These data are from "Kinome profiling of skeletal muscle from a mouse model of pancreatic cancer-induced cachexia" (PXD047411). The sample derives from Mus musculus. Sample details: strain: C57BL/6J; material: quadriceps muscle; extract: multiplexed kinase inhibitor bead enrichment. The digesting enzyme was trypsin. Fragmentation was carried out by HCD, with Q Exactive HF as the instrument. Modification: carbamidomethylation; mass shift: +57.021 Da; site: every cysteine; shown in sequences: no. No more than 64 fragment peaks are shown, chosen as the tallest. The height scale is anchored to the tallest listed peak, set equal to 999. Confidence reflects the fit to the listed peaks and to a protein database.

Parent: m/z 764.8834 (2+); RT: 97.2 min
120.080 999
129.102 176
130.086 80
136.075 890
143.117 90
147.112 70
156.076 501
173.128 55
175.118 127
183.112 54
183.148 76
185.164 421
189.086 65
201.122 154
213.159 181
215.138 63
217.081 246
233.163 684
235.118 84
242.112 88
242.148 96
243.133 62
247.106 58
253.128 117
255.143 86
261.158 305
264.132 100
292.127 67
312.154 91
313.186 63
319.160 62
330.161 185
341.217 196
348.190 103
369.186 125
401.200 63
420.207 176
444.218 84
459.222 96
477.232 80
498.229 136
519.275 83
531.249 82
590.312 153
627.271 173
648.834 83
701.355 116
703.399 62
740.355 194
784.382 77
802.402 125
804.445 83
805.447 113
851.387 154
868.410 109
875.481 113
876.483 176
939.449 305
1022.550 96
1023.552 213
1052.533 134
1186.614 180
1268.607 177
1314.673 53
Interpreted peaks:
y1 +H: 156.08
y2 +V: 255.14
y3 +N: 369.19
y4 +E: 498.23
y5 +E: 627.27
y6 +L: 740.36
y7 +Q: 868.41
y8 +A: 939.45
y9 +L: 1052.53
y11 +SE: 1268.61
b2 +FL: 261.16
b3 +S: 348.19
b4 +E: 477.23
b5 +L: 590.31
y7-NH3: 851.39
b4-H2O: 459.22
a2: 233.16
int. LS-CO: 173.13
int. LS-H2O: 183.11
int. SE-CO: 189.09
int. LS: 201.12
int. EL-CO: 215.14
int. SE: 217.08
int. QL: 242.15
int. EL: 243.13
int. LAQ: 313.19
int. SELA: 401.20
imm. F: 120.08
Shortlist:
* FLSELAQLEENVH (confident)
Calculated monoisotopic mass: 1527.7569 Da | Intensity explained: 52% | Bond coverage: 11 of 12 | Protein: Myomesin 2 (Myom2, Q14BI5) | Species: Mus musculus | Neutral mass: 1527.752 Da | Termini: one end was not made by the enzyme | Stretches of unproven order: F1-L2